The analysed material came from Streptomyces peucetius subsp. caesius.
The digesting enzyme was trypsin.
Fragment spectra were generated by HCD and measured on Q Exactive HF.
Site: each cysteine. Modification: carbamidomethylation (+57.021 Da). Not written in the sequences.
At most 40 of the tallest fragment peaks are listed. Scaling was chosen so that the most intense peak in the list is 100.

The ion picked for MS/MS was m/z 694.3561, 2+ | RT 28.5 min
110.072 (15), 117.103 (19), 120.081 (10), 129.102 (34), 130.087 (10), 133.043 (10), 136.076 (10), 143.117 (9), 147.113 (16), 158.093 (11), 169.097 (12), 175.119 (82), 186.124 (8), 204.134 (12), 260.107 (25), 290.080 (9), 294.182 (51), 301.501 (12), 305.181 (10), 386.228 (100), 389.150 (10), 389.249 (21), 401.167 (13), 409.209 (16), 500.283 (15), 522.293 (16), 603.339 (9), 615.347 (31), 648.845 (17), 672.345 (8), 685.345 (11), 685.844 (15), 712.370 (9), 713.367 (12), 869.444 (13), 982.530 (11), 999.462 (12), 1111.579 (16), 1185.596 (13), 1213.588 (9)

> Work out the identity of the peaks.
386.228 y6^2+, 175.119 y1, 615.347 y5, 260.107 b2, 389.249 y3, 1111.579 y9-NH3, 500.283 y8^2+, 685.844 precursor-NH3^2+, 1185.596 a10, 869.444 y7-NH3, 999.462 b8, 982.530 y8-NH3, 685.345 precursor-H2O^2+, 158.093 y1-NH3, 133.043 imm C(cam), 389.150 b3, 1213.588 b10, 290.080 internal-CE

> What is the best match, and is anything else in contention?
VCELDRPETLR
Probability: 0.99

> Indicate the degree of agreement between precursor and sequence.
Calculated m/z: 694.3536; error: +3.7 ppm.

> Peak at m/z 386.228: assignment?
The m/z 386.228 peak is y6^2+, meaning the last 6 residues (RPETLR), charge 2+.

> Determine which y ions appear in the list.
y1, y3, y5, y6 and y8.